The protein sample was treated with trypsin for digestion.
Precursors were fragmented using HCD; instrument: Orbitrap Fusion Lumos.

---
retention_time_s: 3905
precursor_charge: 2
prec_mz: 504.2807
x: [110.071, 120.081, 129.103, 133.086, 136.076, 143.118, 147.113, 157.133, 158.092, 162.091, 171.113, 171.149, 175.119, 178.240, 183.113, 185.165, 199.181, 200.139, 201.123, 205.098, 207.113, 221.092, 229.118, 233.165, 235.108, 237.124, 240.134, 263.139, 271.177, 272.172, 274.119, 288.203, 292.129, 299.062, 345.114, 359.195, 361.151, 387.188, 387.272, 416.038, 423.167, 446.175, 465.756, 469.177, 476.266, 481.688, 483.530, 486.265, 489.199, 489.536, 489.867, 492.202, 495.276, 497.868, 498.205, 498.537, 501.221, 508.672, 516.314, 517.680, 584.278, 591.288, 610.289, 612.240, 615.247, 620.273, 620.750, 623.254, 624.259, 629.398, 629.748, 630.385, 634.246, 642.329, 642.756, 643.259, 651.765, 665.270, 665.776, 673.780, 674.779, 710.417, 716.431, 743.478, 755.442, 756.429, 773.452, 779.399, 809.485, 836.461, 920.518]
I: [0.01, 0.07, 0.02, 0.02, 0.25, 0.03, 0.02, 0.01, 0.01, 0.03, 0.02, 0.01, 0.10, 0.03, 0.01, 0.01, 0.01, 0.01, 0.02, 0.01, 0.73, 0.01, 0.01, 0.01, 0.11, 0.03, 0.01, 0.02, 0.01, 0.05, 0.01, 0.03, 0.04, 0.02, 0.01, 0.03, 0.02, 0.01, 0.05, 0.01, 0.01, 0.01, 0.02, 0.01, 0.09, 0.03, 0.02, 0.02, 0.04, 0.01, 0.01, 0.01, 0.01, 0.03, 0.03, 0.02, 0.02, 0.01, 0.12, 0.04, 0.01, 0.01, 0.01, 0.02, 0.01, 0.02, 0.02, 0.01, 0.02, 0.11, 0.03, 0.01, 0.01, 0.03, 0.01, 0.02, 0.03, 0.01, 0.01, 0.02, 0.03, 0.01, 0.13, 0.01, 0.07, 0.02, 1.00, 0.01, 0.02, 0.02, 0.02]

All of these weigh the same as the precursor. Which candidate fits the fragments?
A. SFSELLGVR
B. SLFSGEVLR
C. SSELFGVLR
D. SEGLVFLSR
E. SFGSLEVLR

Select E (SFGSLEVLR).

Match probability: 0.99
Marked peaks: 773.45 [y7], 207.11 [a2], 716.43 [y6], 516.31 [y4], 629.40 [y5], 235.11 [b2], 175.12 [y1], 120.08 [Imm-F], 755.44 [y7-H2O], 387.27 [y3], 292.13 [b3], 288.20 [y2], 201.12 [internal-SL], 920.52 [y8], 361.15 [b4-H2O], 756.43 [y7-NH3], 495.28 [p-H2O²⁺], 229.12 [internal-EV], 205.10 [internal-FG], 274.12 [b3-H2O], 387.19 [internal-GSLE], 158.09 [y1-NH3], 183.11 [internal-SL-H2O], 271.18 [y2-NH3]